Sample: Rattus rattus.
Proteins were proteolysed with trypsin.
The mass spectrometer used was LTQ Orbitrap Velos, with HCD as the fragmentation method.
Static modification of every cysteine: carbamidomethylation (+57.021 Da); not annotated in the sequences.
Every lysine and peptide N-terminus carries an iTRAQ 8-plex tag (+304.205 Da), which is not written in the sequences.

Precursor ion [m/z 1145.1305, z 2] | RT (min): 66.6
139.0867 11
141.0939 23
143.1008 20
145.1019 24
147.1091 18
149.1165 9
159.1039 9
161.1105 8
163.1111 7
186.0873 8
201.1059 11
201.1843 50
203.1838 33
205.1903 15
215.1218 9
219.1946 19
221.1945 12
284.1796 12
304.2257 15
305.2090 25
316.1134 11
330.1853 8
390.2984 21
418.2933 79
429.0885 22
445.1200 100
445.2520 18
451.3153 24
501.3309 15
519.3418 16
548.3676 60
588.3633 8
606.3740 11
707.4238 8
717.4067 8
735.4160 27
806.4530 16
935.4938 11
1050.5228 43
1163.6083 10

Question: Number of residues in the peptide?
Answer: 15 residues long.

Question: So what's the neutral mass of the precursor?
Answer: With 1.00728 as the proton mass, (m/z − 1.00728) × 2 = 2288.246 Da.

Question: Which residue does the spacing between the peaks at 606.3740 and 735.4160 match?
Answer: Delta = 129.0420; match: glutamate (E) (residue mass 129.0426).

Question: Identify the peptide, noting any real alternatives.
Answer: ITSEAEDLVANFFPK
Probability correct: 99%

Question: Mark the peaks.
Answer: y1 = 451.3153, y2 = 548.3676, b1 = 418.2933, b2 = 519.3418, b3 = 606.3740, b4 = 735.4160, b5 = 806.4530, b6 = 935.4938, b7 = 1050.5228, b8 = 1163.6083, b2-H2O = 501.3309, b3-H2O = 588.3633, b4-H2O = 717.4067, a1 = 390.2984, a4 = 707.4238, int. AN = 186.0873, int. AED = 316.1134, whole tag = 305.2090

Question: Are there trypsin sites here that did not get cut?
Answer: It has none.

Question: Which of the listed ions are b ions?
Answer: b1, b2, b3, b4, b5, b6, b7 and b8.